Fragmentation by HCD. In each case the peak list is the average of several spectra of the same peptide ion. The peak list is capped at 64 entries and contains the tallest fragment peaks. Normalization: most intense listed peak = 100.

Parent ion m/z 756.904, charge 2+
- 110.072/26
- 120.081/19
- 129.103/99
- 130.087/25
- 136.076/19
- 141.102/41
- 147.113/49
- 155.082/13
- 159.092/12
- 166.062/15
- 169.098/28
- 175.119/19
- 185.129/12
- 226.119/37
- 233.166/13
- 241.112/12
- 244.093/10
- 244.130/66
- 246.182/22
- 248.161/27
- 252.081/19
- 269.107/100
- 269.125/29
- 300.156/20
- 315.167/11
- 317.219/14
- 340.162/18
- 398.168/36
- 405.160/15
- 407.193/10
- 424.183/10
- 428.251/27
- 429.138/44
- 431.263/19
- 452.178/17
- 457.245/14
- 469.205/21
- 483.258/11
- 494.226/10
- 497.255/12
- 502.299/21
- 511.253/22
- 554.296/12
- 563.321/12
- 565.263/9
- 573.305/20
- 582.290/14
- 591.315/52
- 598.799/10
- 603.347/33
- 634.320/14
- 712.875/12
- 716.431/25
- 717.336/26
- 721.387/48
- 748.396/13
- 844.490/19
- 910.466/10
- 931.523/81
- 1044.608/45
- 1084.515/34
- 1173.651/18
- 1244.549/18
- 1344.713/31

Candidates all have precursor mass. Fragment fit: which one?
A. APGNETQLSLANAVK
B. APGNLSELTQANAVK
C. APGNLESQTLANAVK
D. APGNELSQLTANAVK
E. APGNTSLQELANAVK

The peptide is APGNELSQLTANAVK (D). b and y ion matches: 13 for A, 12 for B, 15 for C, 19 for D and 11 for E.

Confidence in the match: very strong, 99%
Annotated peaks: 129.103 y_1-H2O; 931.523 y_9; 147.113 y_1; 721.387 y_14++; 1044.608 y_10; 141.102 a_2; 226.119 b_3; 398.168 PGNE internal; 603.347 y_6; 1344.713 y_13; 269.125 PGN internal; 169.098 b_2; 130.087 y_1-NH3; 716.431 y_7; 511.253 PGNEL internal; 246.182 y_2; 469.205 b_5; 502.299 y_5; 431.263 y_4; 844.490 y_8; 340.162 b_4; 1173.651 y_11; 452.178 b_5-NH3; 582.290 b_6; 317.219 y_3; 748.396 p-NH3++; 155.082 PG internal; 712.875 y_14-NH3++; 554.296 a_6; 910.466 b_9; 244.093 NE internal; 565.263 b_6-NH3